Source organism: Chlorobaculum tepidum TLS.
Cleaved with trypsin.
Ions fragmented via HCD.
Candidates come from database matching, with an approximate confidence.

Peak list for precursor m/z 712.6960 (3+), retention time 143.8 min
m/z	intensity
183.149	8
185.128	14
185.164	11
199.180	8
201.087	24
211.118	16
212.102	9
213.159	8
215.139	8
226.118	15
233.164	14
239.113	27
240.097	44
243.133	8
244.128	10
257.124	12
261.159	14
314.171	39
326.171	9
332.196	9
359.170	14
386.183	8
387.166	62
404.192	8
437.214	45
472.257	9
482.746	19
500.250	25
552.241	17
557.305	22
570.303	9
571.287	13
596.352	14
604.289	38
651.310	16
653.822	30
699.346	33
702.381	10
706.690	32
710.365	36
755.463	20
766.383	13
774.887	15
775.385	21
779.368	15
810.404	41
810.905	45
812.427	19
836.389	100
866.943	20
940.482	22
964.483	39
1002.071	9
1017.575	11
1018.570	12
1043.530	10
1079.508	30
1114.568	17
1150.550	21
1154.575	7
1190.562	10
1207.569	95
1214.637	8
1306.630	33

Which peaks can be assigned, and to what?
437.214 is y3; 552.241 is y4; 651.310 is y5; 779.368 is y6; 836.389 is y7; 964.483 is y8; 482.746 is y8²⁺; 1079.508 is y9; 1150.550 is y10; 1207.569 is y11; 604.289 is y11²⁺; 1306.630 is y12; 653.822 is y12²⁺; 710.365 is y13²⁺; 774.887 is y14²⁺; 810.404 is y15²⁺; 866.943 is y16²⁺; 940.482 is y17²⁺; 257.124 is b2; 404.192 is b3; 239.113 is b2-H2O; 240.097 is b2-NH3; 386.183 is b3-H2O; 387.166 is b3-NH3; 500.250 is b4-NH3; 570.303 is b5-H2O; 571.287 is b5-NH3; 699.346 is b6-H2O; 812.427 is b7-H2O; 1154.575 is b11-H2O; 706.690 is precursor-H2O³⁺; 185.128 is LA internal; 185.164 is LV-CO internal; 201.087 is AE internal; 213.159 is LV internal; 215.139 is EL-CO internal; 233.164 is FL-CO internal; 243.133 is EL internal; 244.128 is DK internal; 261.159 is FL internal; 314.171 is LAE internal; 332.196 is FLA internal; 775.385 is y14²⁺ 13C; 810.905 is y15²⁺ 13C

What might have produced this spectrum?
QQFLAELVGADKGQVDFDR [confident, 99%]